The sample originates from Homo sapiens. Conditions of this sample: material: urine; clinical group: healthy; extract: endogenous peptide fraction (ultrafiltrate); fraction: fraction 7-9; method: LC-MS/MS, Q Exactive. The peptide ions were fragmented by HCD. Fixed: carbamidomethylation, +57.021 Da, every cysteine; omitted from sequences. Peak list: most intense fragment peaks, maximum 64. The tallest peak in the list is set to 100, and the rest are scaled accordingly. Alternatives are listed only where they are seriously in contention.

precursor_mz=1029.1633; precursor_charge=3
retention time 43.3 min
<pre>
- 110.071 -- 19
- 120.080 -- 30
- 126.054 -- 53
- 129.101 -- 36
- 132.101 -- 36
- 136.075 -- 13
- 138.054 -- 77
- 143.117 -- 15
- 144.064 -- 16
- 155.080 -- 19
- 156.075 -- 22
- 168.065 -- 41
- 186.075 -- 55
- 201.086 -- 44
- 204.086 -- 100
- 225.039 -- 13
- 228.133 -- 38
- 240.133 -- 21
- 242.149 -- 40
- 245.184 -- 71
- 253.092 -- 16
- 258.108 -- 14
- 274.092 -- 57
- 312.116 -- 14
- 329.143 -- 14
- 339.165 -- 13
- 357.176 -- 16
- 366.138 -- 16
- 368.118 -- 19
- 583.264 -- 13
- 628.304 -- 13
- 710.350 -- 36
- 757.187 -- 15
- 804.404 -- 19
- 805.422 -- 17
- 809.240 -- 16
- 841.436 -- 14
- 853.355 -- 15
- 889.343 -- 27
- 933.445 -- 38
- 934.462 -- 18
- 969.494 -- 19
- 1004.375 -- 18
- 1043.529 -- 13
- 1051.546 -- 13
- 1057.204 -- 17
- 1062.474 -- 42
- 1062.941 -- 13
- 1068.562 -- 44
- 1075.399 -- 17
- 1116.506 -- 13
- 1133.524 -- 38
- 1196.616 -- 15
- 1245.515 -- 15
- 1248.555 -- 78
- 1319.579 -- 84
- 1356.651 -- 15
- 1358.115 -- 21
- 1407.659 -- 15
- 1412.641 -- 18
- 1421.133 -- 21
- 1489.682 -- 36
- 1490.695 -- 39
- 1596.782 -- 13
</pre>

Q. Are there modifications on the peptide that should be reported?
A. No, there is none to report.

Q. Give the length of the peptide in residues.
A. 27 residues.

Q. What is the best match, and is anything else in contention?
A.
- EKNDLQLQVQAEAEGLADAEERCDQLI, 98%

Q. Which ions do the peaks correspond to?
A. 132.10 y1, 240.13 b2-H2O, 242.15 internal GLA, 245.18 y2, 258.11 internal AEG, 329.14 internal QAE, 357.18 internal DLQ, 583.26 b5-NH3, 710.35 b6-H2O, 804.40 y6, 841.44 b7, 933.45 y7, 969.49 b8, 1051.55 b9-NH3, 1062.47 y8, 1068.56 b9, 1116.51 y9-NH3, 1133.52 y9, 1196.62 b10, 1248.56 y10, 1319.58 y11, 1412.64 b25-NH3++, 1421.13 b25++, 1489.68 y13, 1490.70 y13 iso1, 1596.78 b14

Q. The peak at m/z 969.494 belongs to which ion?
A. The ion at m/z 969.494 is b8, corresponding to the first 8 residues (EKNDLQLQ), charge 1+.

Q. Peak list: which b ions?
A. b7, b8, b9, b10, b14 and b25.

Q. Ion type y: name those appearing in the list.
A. y1, y2, y6, y7, y8, y9, y10, y11 and y13.